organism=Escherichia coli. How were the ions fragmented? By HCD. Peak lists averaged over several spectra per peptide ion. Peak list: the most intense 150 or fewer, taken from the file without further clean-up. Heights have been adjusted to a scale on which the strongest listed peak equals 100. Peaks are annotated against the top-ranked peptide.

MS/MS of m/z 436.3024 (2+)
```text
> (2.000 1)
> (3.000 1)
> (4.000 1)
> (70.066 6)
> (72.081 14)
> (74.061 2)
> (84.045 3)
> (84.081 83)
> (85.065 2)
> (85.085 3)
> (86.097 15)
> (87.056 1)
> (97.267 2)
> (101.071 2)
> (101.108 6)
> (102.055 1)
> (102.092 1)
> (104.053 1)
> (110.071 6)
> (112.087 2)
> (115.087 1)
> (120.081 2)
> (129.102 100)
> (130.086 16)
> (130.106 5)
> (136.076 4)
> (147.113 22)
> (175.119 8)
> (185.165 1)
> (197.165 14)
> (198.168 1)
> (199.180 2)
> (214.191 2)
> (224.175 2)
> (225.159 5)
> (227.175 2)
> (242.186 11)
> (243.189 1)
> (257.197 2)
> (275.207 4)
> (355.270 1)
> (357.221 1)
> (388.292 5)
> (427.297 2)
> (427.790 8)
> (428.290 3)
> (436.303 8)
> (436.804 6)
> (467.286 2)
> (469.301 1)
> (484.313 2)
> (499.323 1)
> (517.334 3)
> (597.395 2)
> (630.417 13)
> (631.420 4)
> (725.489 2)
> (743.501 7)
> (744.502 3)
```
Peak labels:
147.113,y1
275.207,y2
388.292,y3
517.334,y4
630.417,y5
743.501,y6
242.186,b2
355.270,b3
484.313,b4
597.395,b5
725.489,b6
129.102,y1-H2O
130.086,y1-NH3
257.197,y2-H2O
499.323,y4-H2O
224.175,b2-H2O
225.159,b2-NH3
467.286,b4-NH3
101.108,a1
214.191,a2
427.297,prec-H2O^2
427.790,prec-NH3^2
436.303,prec^2
469.301,int ILEI
84.045,immonium E-H2O
84.081,immonium K-NH3
86.097,immonium L/I
102.055,immonium E
85.085,immonium K-NH3 M+1
130.106,y1-H2O M+1
243.189,b2 M+1
428.290,prec-NH3^2 M+1
436.804,prec^2 M+1
631.420,y5 M+1
744.502,y6 M+1
Peptide candidates:
1) KILEIKK, 0.60
2) KIIELKK, 0.35